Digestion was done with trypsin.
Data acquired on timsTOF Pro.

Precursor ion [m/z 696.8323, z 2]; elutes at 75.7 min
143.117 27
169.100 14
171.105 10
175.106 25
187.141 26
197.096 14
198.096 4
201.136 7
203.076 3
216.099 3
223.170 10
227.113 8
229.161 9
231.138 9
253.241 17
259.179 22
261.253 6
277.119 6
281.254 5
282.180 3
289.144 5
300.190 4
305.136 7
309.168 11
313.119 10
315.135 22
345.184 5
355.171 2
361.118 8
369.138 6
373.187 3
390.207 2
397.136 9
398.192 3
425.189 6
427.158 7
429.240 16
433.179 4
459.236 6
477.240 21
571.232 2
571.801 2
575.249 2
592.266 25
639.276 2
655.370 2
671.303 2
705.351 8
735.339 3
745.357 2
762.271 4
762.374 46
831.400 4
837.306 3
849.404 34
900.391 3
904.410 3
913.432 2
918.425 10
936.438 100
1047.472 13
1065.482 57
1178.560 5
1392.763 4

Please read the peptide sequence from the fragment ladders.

Converting the precursor at m/z 696.8323 (2+) to neutral mass gives 1391.650 Da.

In the y series, reading runs from the C-terminus and begins at water plus a proton (19.018):
y ion 390.207: +371.189 = a gap of unknown composition
y ion 477.240: +87.033 = S
y ion 592.266: +115.026 = D
y ion 705.351: +113.085 = L/I
y ion 762.374: +57.023 = G
y ion 849.404: +87.030 = S
y ion 936.438: +87.034 = S
y ion 1065.482: +129.044 = E
y ion 1178.560: +113.078 = L/I
Going from the last y ion to the whole peptide (MH+): 214.10 = a gap that may be D + V (this step gives no order)

From these steps alone: {214.10}LESSGLDS{371.189}. L = Leu or Ile.

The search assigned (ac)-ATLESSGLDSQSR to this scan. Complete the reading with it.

Gap 214.10 -> (ac)-AT (214.095)
Gap 371.189 -> QSR (371.192)
The peptide's calculated mass is 1391.653 Da.

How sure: very high, 99%
Annotation: y3 = 390.207, y4 = 477.240, y5 = 592.266, y6 = 705.351, y7 = 762.374, y8 = 849.404, y9 = 936.438, y10 = 1065.482, y11 = 1178.560, y3-NH3 = 373.187, y4-H2O = 459.236, y8-H2O = 831.400, y9-H2O = 918.425, y10-H2O = 1047.472, a3 = 300.190, int(SQ) = 216.099